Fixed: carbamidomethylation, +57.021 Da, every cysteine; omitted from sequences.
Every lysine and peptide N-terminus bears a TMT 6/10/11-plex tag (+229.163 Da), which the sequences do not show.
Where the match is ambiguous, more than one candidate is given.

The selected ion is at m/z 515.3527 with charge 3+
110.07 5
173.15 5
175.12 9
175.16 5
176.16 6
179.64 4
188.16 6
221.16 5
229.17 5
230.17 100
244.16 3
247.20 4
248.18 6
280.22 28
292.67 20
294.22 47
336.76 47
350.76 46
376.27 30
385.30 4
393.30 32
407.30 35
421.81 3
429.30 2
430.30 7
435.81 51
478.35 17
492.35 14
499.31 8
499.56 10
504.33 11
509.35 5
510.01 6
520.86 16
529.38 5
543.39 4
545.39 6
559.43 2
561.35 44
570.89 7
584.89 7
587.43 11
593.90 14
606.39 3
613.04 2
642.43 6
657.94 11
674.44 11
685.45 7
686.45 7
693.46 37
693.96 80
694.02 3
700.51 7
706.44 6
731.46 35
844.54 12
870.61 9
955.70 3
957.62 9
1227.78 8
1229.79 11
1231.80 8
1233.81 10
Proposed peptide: KLLGLGQK, 99%
PTMs: only the fixed ones
Elemental formula: C63[13C]12H133N14[15N]3O16
Theoretical neutral mass: 1543.0430 Da
Precursor error: -4.3 ppm
Explained intensity: 51%
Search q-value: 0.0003
Taxon: Mus musculus
Precursor neutral mass: 1543.036 Da
Marked peaks: tag ion 230.17, b_1++ 294.22, b_2++ 350.76, y_1 376.27, b_3++ 407.30, b_4++ 435.81, b_5++ 492.35, y_2 504.33, p-H2O+++ 509.35, b_6++ 520.86, a_1 559.43, y_3 561.35, b_7++ 584.89, b_1 587.43, y_4 674.44, b_2 700.51, y_5 731.46, y_6 844.54, b_4 870.61, y_7 957.62

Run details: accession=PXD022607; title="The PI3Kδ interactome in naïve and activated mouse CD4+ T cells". Sample organism: Mus musculus. Sample conditions: material: CD4+ T cell blasts; extract: streptavidin affinity purification; mixed: p110δ-AviTag vs control pull-down, unstimulated vs TCR-stimulated. Protease used: trypsin. The instrument was Q Exactive Plus, and the fragmentation method was HCD.